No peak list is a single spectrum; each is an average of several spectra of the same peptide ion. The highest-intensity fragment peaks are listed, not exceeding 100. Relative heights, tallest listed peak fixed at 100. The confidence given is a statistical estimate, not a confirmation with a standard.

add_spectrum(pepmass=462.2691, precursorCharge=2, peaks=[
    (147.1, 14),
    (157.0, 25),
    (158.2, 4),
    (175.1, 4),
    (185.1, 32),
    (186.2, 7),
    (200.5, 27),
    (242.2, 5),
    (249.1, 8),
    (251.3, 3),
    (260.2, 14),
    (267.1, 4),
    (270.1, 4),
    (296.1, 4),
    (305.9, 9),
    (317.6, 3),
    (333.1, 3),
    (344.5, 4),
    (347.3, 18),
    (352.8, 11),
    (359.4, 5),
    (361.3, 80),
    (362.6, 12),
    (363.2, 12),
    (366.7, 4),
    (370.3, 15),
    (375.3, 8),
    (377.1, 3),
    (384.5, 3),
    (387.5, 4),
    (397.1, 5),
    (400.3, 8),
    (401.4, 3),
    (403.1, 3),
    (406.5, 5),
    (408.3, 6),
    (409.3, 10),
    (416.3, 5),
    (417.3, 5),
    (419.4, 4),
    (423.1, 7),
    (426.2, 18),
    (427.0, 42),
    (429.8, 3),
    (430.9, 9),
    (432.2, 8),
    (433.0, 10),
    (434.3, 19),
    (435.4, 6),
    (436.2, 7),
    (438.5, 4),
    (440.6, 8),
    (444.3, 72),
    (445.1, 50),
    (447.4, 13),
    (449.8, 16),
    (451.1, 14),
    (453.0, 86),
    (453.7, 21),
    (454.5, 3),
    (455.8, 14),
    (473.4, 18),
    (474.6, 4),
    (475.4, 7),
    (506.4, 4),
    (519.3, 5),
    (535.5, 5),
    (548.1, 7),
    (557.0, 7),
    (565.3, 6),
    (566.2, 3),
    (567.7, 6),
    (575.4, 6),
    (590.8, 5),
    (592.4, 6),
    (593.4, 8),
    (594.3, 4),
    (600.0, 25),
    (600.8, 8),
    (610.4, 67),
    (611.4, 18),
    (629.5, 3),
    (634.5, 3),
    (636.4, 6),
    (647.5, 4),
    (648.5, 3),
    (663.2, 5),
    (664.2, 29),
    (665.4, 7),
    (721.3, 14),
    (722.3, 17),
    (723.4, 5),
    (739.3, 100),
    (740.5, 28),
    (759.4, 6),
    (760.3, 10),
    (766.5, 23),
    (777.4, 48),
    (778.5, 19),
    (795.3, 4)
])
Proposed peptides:
- ALEHNVLK (prob. 99%)
Molecular formula: C41H70N12O12
Explained intensity: 42%
Cleavages seen: 7 of 7
Protein's organism: Schizosaccharomyces pombe
Order not shown by the fragments: none
Labelled peaks: 147.1 -> y_1; 157.0 -> a_2; 185.1 -> b_2; 242.2 -> y_2-H2O; 260.2 -> y_2; 296.1 -> b_3-H2O; 305.9 -> y_5 2+; 370.3 -> y_6 2+; 427.0 -> y_7 2+; 451.1 -> b_4; 453.0 -> precursor-H2O 2+; 473.4 -> y_4; 565.3 -> b_5; 610.4 -> y_5; 611.4 -> y_5 isotope; 664.2 -> b_6; 739.3 -> y_6; 759.4 -> b_7-H2O; 760.3 -> b_7-NH3; 777.4 -> b_7; 778.5 -> b_7 isotope

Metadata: Sample source (organism): Schizosaccharomyces pombe. Method used for fragmentation: CID. Fragment tolerance: 0.5 m/z.